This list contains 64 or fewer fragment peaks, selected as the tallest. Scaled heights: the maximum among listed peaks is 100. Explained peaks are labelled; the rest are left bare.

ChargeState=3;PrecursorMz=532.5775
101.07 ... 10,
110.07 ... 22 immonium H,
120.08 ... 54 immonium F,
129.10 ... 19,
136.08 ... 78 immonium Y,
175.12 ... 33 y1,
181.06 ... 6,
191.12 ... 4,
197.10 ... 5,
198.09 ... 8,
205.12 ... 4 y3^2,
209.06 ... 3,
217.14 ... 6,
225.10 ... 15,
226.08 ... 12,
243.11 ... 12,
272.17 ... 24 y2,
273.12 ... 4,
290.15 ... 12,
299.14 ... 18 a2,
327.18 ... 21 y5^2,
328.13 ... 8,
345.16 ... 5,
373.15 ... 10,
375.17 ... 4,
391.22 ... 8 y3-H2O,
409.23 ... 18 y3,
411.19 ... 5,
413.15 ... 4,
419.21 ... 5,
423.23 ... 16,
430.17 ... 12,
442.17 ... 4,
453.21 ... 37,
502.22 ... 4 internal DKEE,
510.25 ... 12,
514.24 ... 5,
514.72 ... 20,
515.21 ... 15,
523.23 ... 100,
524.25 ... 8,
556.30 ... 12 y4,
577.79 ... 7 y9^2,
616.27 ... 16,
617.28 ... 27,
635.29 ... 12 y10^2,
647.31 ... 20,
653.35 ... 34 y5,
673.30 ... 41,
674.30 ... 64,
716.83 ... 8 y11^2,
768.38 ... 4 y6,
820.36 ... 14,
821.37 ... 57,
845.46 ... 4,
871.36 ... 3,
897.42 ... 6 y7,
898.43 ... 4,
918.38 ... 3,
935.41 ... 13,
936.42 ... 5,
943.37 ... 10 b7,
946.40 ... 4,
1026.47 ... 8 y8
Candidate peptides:
#1 YYDKEEDPFHPR | high
Chemical formula: C73H98N18O23
Precursor mass error: +3.4 ppm
Intensity explained: 37%
Bond coverage: 11 of 11
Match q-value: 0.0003
From protein: Heterodisulfide reductase (GFC01_12475, A0A6N7ISK2)

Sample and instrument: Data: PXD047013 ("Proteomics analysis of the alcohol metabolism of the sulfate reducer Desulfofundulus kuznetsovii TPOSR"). Origin (species): Desulfofundulus sp. TPOSR. The protease used was trypsin. The instrument was Orbitrap Exploris 480, and the fragmentation method was HCD.